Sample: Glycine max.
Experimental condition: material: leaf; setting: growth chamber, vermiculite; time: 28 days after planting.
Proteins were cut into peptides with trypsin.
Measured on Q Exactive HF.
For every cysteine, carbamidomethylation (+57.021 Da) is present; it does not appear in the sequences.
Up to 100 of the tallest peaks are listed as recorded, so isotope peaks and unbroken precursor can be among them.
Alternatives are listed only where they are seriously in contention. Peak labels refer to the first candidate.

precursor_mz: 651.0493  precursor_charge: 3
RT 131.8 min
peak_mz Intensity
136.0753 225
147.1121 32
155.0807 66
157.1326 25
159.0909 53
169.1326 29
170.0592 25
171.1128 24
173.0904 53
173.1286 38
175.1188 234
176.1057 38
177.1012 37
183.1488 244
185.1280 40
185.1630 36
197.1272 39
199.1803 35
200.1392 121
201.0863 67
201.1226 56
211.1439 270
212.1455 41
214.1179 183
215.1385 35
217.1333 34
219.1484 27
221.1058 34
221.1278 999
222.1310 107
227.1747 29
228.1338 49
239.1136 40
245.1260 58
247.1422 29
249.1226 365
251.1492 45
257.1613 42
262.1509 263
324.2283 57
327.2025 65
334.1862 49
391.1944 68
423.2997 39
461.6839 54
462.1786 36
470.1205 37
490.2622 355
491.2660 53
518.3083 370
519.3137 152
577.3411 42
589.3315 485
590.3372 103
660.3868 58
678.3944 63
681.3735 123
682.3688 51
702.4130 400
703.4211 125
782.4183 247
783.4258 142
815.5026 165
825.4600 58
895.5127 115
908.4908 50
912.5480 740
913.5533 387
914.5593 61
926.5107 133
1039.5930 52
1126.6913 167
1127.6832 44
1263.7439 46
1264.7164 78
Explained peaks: 175.12: y1 +R, 262.15: y2 +S, 391.19: y3 +E, 490.26: y4 +V, 589.33: y5 +V, 702.41: y6 +I, 815.50: y7 +L, 912.55: y8 +P, 1126.69: y10 +TI, 1263.74: y11 +H, 249.12: b2 +TF, 825.46: b7, 926.51: b8 +T, 1039.59: b9 +I, 245.13: y2-NH3, 908.49: b8-H2O, 221.13: a2, 183.15: internal IP-CO, 197.13: internal TI-H2O, 199.18: internal IL-CO, 200.14: internal NI-CO, 211.14: internal IP, 214.12: internal VN, 215.14: internal TI, 219.15: internal FV-CO, 227.17: internal IL, 228.13: internal NI, 239.11: internal HT, 247.14: internal FV, 251.15: internal LH, 324.23: internal IPL, 327.20: internal VNI, 423.30: internal PLIV, 212.15: internal IP iso1, 222.13: a2 iso1, 491.27: y4 iso1, 590.34: y5 iso1, 703.42: y6 iso1, 913.55: y8 iso1, 914.56: y8 iso2
Matches: {"TFVNILHTIPLIVVESR": 0.99}
PTMs: none
Calculated monoisotopic mass: 1950.1302 Da
Measured neutral mass: 1950.126 Da